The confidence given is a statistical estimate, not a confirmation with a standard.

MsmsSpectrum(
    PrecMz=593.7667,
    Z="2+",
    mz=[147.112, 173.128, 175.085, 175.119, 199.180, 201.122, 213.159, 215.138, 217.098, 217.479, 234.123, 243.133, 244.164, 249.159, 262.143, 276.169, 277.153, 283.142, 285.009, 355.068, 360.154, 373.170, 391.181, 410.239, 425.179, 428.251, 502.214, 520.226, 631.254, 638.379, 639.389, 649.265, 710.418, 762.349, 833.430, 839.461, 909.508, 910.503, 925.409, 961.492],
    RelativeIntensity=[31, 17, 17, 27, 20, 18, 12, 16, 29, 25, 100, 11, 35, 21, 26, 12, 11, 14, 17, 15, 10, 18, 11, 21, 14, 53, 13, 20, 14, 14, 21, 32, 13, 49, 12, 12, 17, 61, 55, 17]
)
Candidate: NFYLEEEDK (confidence 0.99)
Elemental formula: C53H75N11O20 | Share of listed intensity explained: 41% | Measured neutral mass: 1185.519 Da | Residues whose order the peaks leave open: N1-Y3
Marked peaks:
y1	147.112
int LE-28	215.138
a2	234.123
int LE	243.133
int YL-28	249.159
y2	262.143
int YL	277.153
y3-18	373.170
y3	391.181
b3	425.179
y4-18	502.214
y4	520.226
y5-18	631.254
y5	649.265
y6	762.349

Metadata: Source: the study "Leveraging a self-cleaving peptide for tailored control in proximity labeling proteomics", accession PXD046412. organism=Homo sapiens. Experimental condition: material: cells; extract: streptavidin pull-down of biotinylated proteins. Enzyme used for proteolysis: trypsin. Spectra were acquired on Q Exactive HF. Peaks come from MaxQuant's processed lists, in which most multiply charged fragments are given as 1+.